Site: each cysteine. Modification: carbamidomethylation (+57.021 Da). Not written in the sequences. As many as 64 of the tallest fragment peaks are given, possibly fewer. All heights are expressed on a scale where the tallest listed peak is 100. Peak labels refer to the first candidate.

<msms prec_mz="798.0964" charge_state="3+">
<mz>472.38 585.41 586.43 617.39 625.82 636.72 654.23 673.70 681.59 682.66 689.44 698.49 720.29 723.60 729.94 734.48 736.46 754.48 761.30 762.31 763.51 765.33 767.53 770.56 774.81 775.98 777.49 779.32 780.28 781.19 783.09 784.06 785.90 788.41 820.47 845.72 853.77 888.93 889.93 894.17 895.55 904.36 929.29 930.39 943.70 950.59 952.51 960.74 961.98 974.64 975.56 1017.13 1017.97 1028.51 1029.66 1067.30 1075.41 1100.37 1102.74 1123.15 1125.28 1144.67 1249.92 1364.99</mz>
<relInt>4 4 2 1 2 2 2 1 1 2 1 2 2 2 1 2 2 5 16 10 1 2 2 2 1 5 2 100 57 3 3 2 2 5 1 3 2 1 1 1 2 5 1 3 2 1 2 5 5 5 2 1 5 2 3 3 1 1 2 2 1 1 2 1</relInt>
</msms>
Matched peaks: {"y(8)": 974.64, "y(4)": 472.38, "y(6)": 698.49, "y(9)": 1102.74, "b(10)": 1028.51, "y(8) iso1": 975.56}
Candidate: ELDINTDGAVN(deam)FQEFLILVIK (0.40) or ELDIN(deam)TDGAVNFQEFLILVIK (0.35) or ELDINTDGAVNFQ(deam)EFLILVIK (0.10) or ELDINTDGAVNFQEFLILVIK at M+1 (0.10)
Neutral mass: 2391.267 Da

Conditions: Cleaved with trypsin. Expect fragment mass errors of up to 0.5 m/z.